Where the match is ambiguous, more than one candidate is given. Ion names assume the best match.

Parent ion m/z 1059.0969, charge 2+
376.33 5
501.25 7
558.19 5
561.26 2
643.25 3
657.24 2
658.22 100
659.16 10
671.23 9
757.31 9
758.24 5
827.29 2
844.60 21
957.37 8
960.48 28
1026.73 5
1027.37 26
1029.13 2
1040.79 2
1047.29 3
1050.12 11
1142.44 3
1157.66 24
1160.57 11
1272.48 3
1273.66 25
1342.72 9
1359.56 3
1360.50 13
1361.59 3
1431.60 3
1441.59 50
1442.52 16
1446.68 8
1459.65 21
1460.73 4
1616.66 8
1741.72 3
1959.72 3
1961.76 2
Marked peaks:
mz,ion
376.33,y(1) +K(+229.16)
561.26,y(3) +GQ
658.22,y(4) +P
757.31,y(5) +V
844.60,y(6) +S
957.37,y(7) +L
1157.66,y(9) +SL
1272.48,y(10) +D
1359.56,y(11) +S
1446.68,y(12) +S
1616.66,y(14) +GI
501.25,b(3) +(+229.16)-AAE
558.19,b(4) +G
671.23,b(5) +I
960.48,b(8) +SSD
1047.29,b(9) +S
1160.57,b(10) +L
1273.66,b(11) +L
1360.50,b(12) +S
1459.65,b(13) +V
1741.72,b(16) +PGQ
1142.44,b(10)-H2O
1441.59,b(13)-H2O
643.25,a(5)
1431.60,a(13)
1342.72,b(12)-H2O or y(11)-NH3
1050.12,p-H2O^2
659.16,y(4) 13C
1361.59,b(12) 13C
1442.52,b(13)-H2O 13C
1460.73,b(13) 13C
Match: (+229.16)-AAEGISSDSLLSVPGQK(+229.16) (confidence 99%)
Modifications: a TMT 6/10/11-plex tag on the N-terminus and a TMT 6/10/11-plex tag on K17; Chemical formula: C86[13C]8H159N21[15N]2O31; Calculated mass: 2116.1781 Da; Precursor mass error: +0.5 ppm; Bonds covered: 13 of 16; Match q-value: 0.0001; Protein match: DmX-like protein 2 (Dmxl2, Q8BPN8); Position in protein: 925-941; Protein's organism: Mus musculus

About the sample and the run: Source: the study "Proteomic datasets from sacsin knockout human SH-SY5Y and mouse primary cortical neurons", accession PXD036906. The analysed material came from Mus musculus. The peptides result from digestion with trypsin. The fragmentation method was CID. Fragment m/z values are accurate only to about 0.5.